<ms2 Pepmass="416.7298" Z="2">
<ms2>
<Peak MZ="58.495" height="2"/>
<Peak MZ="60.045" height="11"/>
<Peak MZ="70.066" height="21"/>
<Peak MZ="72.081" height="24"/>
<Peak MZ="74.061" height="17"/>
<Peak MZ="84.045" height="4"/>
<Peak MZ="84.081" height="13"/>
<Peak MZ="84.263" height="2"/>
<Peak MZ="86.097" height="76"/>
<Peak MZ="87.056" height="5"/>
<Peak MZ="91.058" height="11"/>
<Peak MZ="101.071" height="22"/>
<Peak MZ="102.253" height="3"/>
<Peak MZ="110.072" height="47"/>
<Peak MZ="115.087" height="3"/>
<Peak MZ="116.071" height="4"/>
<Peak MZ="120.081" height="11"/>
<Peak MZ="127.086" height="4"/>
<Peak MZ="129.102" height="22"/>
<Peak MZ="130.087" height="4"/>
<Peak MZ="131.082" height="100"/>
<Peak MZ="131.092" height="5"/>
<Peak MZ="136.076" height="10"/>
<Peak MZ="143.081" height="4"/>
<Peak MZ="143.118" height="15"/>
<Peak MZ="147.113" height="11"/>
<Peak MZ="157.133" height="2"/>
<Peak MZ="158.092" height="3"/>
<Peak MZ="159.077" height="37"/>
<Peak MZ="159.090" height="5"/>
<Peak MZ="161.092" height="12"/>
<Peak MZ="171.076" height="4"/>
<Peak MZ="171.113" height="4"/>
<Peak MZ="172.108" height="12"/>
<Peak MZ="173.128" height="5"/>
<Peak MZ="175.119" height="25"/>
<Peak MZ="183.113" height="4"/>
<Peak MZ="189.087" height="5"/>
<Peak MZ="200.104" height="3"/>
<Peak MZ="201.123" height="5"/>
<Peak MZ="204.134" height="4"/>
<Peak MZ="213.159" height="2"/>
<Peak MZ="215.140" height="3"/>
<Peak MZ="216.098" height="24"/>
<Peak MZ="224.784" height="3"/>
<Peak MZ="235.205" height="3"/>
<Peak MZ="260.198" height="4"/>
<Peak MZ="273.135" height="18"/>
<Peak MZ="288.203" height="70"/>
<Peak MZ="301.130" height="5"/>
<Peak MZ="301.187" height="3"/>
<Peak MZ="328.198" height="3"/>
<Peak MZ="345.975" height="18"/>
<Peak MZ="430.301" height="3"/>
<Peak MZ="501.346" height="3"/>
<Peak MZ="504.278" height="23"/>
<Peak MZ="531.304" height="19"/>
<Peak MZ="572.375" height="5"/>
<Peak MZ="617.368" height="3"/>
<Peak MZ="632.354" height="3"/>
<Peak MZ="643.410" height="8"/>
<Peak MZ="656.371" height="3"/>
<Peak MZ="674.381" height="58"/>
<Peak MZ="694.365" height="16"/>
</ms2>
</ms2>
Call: SAGLTDLR, 95%
Modified residues: none | Elemental formula: C34H61N11O13 | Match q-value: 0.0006 | Precursor neutral mass: 831.445 Da | Residues the ladder does not order: S1-A2, T5-D6
Peak annotations:
* 131.08 = a2
* 86.10 = immonium L/I
* 288.20 = y2
* 674.38 = y6
* 159.08 = b2
* 175.12 = y1
* 216.10 = b3
* 504.28 = y4
* 74.06 = immonium T
* 143.12 = int. GL-CO
* 60.05 = a1
* 171.11 = int. GL
* 158.09 = y1-NH3
* 617.37 = y5
* 215.14 = int. LT
* 656.37 = y6-H2O

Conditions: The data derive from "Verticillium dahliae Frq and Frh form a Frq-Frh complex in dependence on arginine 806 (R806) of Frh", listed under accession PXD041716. The sample was obtained from Verticillium dahliae JR2. Recorded for this sample: strain: JR2; material: mycelium; medium: simulated xylem medium; time: 2 days; extract: GFP pull-down eluate. Digestion: trypsin. Instrument used: Q Exactive HF. Note that fragments of known charge are reported as if singly charged.